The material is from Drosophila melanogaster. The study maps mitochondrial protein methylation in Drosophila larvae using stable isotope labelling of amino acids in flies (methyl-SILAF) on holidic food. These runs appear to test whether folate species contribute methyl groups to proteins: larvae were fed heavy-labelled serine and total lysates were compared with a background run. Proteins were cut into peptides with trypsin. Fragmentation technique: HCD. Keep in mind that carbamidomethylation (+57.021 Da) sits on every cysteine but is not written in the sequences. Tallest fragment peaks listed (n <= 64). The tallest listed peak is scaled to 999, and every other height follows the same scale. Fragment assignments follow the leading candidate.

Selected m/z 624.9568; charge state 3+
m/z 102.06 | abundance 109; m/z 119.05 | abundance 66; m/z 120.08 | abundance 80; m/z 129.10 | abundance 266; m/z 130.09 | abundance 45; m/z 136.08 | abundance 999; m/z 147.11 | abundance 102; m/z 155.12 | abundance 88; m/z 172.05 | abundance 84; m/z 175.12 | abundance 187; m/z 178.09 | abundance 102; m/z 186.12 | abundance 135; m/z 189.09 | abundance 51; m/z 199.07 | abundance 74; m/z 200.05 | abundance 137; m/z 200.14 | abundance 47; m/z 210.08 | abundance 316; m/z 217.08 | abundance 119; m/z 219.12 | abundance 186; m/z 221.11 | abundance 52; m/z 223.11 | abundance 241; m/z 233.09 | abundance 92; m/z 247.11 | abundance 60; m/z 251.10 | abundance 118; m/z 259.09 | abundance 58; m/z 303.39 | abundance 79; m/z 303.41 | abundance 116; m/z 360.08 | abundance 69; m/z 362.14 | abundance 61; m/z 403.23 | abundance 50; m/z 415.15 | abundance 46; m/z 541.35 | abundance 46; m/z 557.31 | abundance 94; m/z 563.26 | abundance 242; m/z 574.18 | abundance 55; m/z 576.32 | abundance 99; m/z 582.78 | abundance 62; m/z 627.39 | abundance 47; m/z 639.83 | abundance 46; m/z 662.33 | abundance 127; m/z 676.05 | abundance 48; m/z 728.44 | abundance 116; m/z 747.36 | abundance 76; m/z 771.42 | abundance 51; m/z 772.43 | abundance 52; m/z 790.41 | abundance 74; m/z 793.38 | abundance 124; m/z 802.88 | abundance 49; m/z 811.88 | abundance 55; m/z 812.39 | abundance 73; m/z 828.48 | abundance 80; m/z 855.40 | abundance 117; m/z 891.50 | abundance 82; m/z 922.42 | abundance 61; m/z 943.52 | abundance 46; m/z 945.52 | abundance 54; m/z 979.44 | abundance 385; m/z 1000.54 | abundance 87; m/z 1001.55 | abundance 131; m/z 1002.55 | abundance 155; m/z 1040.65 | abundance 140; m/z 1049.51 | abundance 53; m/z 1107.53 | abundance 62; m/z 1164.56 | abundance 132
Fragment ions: imm(E) at 102.06 | imm(Y) at 136.08 | y1 at 175.12 | internal GK at 186.12 | internal SE-CO at 189.09 | internal SE-H2O at 199.07 | internal SE at 217.08 | a2 at 223.11 | b2-H2O at 233.09 | b2 at 251.10 | b3-H2O at 362.14 | y3 at 403.23 | y4 at 563.26 | y10²⁺ at 582.78 | y5 at 662.33 | y13²⁺ at 747.36 | y6 at 793.38 | y14-H2O²⁺ at 802.88 | y14²⁺ at 811.88 | y14²⁺ 13C at 812.39 | y15²⁺ at 855.40 | y7 at 922.42 | y8 at 979.44 | y9 at 1107.53 | y10 at 1164.56
Possible peptides:
* YSESELGKGEMVCIDR	very high
Mods: only the fixed ones
Formula: C77H125N21O29S2
Error: +4.9 ppm
Intensity explained: 52%
Backbone bonds with an ion: 12 of 15
From protein: Mitochondrial import inner membrane translocase subunit Tim10 (Tim10, Q9W2D6)
Residues: 45-60
Taxon: Drosophila melanogaster
Observed mass: 1871.849 Da
Order not shown by the fragments: S4-L6, I14-D15